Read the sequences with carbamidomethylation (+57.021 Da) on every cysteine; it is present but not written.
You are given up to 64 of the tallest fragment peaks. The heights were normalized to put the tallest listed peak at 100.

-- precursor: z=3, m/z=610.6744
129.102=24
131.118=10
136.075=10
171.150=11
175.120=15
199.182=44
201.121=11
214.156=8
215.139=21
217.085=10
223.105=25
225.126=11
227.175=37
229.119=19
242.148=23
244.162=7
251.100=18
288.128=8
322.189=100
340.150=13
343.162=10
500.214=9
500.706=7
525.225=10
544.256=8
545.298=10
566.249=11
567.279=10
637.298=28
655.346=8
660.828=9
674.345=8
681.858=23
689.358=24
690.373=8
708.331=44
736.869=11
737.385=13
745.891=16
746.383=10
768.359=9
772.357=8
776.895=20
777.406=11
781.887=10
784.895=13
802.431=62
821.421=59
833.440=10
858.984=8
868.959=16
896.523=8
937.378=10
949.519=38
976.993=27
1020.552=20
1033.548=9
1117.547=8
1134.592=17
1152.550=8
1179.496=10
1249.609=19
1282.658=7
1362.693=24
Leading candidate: IILQIDNAKLAAEDFR
Conf.: high, 99%
Modifications: none | Elemental formula: C82H136N22O25 | Mass error: -1.8 ppm | Share of listed intensity explained: 55% | Cleavages seen: 14 of 15 | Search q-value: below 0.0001 | Residues the ladder does not order: E13-D14
Peak identities: 175.12 (y1) | 199.18 (a2) | 227.18 (b2) | 229.12 (int. ID) | 322.19 (y2) | 343.16 (int. IDN) | 566.25 (y4) | 637.30 (y5) | 681.86 (y12 2+) | 708.33 (y6) | 736.87 (y13-H2O 2+) | 737.39 (y13-NH3 2+) | 745.89 (y13 2+) | 802.43 (y14 2+) | 821.42 (y7) | 858.98 (y15 2+) | 949.52 (y8) | 1020.55 (y9) | 1117.55 (y10-NH3) | 1134.59 (y10) | 1249.61 (y11) | 1362.69 (y12)

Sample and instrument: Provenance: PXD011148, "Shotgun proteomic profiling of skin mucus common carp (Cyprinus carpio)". Organism of origin: Cyprinus carpio. Sample details: material: skin mucus; treatment: Ichthyophthirius multifiliis exposure by cohabitation; time: 1 day post-exposure; group: exposed 1 day. Digest: trypsin. Data were collected on TripleTOF 5600.